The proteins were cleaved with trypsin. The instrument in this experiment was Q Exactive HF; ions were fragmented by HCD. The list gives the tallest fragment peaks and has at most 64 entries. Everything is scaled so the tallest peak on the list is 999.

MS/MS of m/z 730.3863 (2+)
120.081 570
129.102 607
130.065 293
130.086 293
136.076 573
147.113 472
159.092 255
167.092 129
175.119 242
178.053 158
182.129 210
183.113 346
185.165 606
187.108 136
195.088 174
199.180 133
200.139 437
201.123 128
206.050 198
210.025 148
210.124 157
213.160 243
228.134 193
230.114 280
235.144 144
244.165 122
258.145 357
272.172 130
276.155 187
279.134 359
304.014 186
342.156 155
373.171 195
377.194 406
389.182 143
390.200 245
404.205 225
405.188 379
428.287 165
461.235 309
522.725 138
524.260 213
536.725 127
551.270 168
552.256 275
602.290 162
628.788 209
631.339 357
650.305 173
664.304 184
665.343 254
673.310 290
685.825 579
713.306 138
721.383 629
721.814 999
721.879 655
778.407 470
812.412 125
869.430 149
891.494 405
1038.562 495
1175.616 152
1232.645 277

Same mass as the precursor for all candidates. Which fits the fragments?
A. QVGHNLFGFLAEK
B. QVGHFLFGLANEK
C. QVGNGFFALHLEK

Final answer: B, QVGHFLFGLANEK. For the b and y ions, the match counts are 6 for A, 11 for B and 5 for C.

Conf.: very strong, 99%
Interpreted peaks: {"120.081": "imm. F", "129.102": "y1-H2O", "130.086": "y1-NH3", "147.113": "y1", "167.092": "internal-GH-CO", "195.088": "internal-GH", "200.139": "a2", "210.124": "b2-H2O", "228.134": "b2", "258.145": "y2-H2O", "276.155": "y2", "342.156": "internal-GHF", "373.171": "y3-NH3", "390.200": "y3", "404.205": "b4-H2O", "405.188": "b4-NH3", "461.235": "y4", "551.270": "b5-H2O", "552.256": "b5-NH3", "631.339": "y6", "665.343": "b6-NH3", "721.383": "prec-H2O^2", "721.879": "prec-NH3^2", "778.407": "y7", "812.412": "b7-NH3", "869.430": "b8-NH3", "891.494": "y8", "1038.562": "y9", "1175.616": "y10", "1232.645": "y11"}